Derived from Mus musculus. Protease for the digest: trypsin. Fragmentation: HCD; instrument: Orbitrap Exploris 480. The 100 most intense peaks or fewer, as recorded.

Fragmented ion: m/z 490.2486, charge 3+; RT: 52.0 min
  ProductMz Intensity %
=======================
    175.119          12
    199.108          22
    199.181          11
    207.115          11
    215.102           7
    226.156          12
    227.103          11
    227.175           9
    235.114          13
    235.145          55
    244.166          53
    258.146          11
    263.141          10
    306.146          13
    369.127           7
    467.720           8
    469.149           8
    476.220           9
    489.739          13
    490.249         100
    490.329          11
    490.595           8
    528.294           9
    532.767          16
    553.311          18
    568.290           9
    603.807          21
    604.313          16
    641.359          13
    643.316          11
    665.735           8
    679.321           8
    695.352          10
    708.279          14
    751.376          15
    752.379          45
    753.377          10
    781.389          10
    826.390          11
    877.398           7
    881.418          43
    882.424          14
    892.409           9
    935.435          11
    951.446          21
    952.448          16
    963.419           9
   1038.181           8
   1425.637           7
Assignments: y(2)-H2O at 226.156, a(2) at 235.145, y(2) at 244.166, b(2) at 263.141, int. YAA at 306.146, y(8)-NH3²⁺ at 467.720, y(8)²⁺ at 476.220, p³⁺ at 490.249, y(4) at 528.294, y(9)²⁺ at 532.767, y(10)²⁺ at 568.290, y(11)²⁺ at 603.807, y(11)²⁺ isotope at 604.313, y(5) at 643.316, y(7)-NH3 at 877.398, y(8) at 951.446, y(8) isotope at 952.448
Matches:
  VYAALGNHDFHPK, 0.99
Modifications: none; Monoisotopic mass: 1467.7259 Da; Error: -1.3 ppm; Intensity explained: 48%; Bonds covered: 7 of 12; Protein: Acid sphingomyelinase-like phosphodiesterase 3b (Smpdl3b, P58242); Observed mass: 1467.724 Da; Residues whose order the peaks leave open: V1-Y2, G6-H8, F10-H11, P12-K13